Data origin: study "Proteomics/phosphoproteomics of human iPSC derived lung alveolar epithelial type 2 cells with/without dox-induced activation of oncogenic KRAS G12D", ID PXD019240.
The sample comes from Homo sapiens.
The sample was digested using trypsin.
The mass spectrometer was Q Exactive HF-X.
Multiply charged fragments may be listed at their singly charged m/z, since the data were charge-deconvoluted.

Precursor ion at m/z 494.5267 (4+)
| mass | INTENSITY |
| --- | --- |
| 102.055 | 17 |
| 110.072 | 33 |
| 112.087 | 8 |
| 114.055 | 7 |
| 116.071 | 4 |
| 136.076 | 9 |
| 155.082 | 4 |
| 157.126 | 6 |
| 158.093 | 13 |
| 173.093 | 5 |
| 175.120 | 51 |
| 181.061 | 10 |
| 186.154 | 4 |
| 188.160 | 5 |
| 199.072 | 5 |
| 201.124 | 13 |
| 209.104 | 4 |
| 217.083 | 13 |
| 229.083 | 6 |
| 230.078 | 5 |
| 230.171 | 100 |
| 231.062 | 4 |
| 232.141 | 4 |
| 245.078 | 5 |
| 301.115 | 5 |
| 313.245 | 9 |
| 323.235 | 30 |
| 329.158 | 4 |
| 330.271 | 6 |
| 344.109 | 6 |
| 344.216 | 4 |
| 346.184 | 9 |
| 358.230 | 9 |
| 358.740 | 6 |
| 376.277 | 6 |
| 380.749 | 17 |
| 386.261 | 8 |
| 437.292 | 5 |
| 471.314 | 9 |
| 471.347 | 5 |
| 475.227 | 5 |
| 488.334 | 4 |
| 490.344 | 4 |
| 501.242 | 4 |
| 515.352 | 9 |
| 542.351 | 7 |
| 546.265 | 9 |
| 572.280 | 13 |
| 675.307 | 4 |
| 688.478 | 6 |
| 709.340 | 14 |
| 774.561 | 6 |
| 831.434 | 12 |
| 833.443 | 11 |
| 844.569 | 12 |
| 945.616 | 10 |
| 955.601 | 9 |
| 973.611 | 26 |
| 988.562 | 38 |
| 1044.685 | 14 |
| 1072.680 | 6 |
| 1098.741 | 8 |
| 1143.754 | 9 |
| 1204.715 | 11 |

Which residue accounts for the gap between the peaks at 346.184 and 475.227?
The residue mass of glutamate (E) is 129.043, which matches the gap of 129.043.

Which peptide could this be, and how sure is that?
EK[TMT6plex]K[TMT6plex]EVVEEAENGR (confidence 0.99)

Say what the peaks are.
102.055: a1; 112.087: imm R-NH3; 158.093: y1-NH3; 175.120: y1; 230.171: whole tag; 232.141: y2; 301.115: internal-ENG; 329.158: y3-NH3; 346.184: y3; 358.230: b5+++; 475.227: y4; 546.265: y5; 675.307: y6; 844.569: b3; 945.616: a4; 955.601: b4-H2O; 973.611: b4; 1044.685: a5; 1072.680: b5

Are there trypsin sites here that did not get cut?
Yes; the enzyme missed 2, after K2 and K3.

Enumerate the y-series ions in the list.
y1, y2, y3, y4, y5 and y6.

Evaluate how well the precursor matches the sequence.
Theoretical m/z = 494.5270, thus error = -0.5 ppm.